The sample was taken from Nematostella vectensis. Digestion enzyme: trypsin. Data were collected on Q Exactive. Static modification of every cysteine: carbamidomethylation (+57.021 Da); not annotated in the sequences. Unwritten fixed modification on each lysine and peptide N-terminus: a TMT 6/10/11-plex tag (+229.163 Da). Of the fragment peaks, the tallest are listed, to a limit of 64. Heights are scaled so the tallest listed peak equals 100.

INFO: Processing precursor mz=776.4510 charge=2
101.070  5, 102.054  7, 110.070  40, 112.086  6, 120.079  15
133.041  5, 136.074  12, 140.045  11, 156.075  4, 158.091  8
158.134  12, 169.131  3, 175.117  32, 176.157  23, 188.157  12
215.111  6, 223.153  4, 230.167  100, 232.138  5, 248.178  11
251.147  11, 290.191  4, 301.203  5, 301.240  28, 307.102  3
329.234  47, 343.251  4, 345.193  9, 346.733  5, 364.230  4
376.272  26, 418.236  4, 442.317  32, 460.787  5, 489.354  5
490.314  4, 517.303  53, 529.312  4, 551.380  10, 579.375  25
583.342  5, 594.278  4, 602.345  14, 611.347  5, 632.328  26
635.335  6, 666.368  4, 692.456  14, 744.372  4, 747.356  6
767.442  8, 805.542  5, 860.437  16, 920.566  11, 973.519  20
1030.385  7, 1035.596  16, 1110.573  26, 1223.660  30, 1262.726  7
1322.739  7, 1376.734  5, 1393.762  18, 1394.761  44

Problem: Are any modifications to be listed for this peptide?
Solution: No, none to report.

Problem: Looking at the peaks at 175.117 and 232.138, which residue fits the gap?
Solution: gap=57.021; residue=glycine (G); residue mass=57.021

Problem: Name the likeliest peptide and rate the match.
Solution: VLHLLDDVSVGR - 0.99

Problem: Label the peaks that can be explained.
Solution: H immonium 110.070, R-NH3 immonium 112.086, y(1)-NH3 158.091, y(1) 175.117, y(2)-NH3 215.111, internal LH-CO 223.153, cleaved tag 230.167, y(2) 232.138, internal LH 251.147, a(1) 301.240, b(1) 329.234, internal LHL 364.230, y(4) 418.236, b(2) 442.317, b(6)^2 460.787, y(5) 517.303, a(3) 551.380, b(3) 579.375, b(9)-H2O^2 602.345, b(9)^2 611.347, y(6) 632.328, b(4) 692.456, y(7) 747.356, parent-H2O^2 767.442, b(5) 805.542, y(8) 860.437, b(6) 920.566, y(9) 973.519, b(7) 1035.596, y(10) 1110.573, y(11) 1223.660

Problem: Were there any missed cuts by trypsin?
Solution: Zero.

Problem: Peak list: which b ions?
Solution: b1, b2, b3, b4, b5, b6, b7 and b9.